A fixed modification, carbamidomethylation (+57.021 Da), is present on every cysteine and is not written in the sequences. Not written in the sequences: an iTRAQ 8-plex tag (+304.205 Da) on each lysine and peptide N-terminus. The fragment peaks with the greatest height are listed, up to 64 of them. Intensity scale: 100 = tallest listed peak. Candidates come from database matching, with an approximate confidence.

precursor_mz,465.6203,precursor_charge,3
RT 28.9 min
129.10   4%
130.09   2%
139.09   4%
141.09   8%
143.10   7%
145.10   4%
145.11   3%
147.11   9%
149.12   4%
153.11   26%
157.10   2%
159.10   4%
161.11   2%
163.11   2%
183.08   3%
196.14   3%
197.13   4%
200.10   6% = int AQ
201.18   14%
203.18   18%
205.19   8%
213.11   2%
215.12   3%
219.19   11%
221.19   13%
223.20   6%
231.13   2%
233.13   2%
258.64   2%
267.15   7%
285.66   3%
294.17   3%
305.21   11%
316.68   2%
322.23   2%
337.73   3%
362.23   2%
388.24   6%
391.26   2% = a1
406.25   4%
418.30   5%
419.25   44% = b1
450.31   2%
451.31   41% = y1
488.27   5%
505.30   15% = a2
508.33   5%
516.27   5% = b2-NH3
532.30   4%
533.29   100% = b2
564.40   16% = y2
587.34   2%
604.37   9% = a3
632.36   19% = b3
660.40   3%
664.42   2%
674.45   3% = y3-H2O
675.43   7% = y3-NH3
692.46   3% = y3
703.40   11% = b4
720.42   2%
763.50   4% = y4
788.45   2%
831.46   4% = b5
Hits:
#1 NNVAQLK [99%]
Modified residues: only the fixed ones
Precursor mass error: -8.0 ppm
Intensity explained: 54%
Bond coverage: 6 of 6
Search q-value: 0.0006
Stretches of unproven order: none

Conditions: Sampled organism(s): Sus scrofa domesticus. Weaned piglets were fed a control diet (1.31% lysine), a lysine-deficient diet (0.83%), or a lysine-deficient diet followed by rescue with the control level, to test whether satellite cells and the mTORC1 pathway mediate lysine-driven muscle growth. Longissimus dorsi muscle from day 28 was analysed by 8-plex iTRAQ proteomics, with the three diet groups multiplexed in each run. Experimental condition: run type: fraction series; strain: Duroc x Landrace x Large White crossbred; material: longissimus dorsi skeletal muscle; multiplexed diets: control (1.31% lysine), lysine deficiency (0.83% lysine), lysine rescue, pooled reference; fraction: 14. The proteins underwent trypsin digestion. Spectra from Orbitrap Fusion, fragmentation method HCD.